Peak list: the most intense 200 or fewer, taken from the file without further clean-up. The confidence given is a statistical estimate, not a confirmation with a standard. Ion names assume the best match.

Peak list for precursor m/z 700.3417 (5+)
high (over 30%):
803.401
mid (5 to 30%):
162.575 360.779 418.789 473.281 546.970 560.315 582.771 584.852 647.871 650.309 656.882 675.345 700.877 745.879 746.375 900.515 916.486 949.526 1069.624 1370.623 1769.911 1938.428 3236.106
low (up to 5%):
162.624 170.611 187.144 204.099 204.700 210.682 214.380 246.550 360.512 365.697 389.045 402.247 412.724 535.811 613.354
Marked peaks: y3 +LNR at 402.247 | y4 +A at 473.281 | y5 +S at 560.315 | y6 +D at 675.345 | y7 +A at 746.375 | y8 +G at 803.401 | y9 +I at 916.486 | b10 at 1069.624 | b11^2+ +V at 584.852 | b12^2+ +G at 613.354 | b13^2+ +S at 656.882 | b17 at 1769.911 | b13-18^2+ at 647.871
Possible sequences:
  KHGHLNIVGLVGSIDNDFC[Carbamidomethyl]GTDMTIGADSALNR 90%
PTMs: carbamidomethylation on C19
Elemental formula: C147H237N45O50S2
Calculated mass: 3496.6827 Da
Error: -3.0 ppm
Matched intensity: 60%
Protein: ATP-dependent 6-phosphofructokinase (pfkla, A0A6P6KLK7)
Precursor neutral mass: 3496.672 Da

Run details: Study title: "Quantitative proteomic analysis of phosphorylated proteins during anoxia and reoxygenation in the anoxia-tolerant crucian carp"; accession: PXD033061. The sample is from Carassius carassius. Conditions of this sample: material: brain; extract: phosphopeptides (TiO2 enrichment). The digesting enzyme was trypsin. Mass spectrometer used: Q Exactive.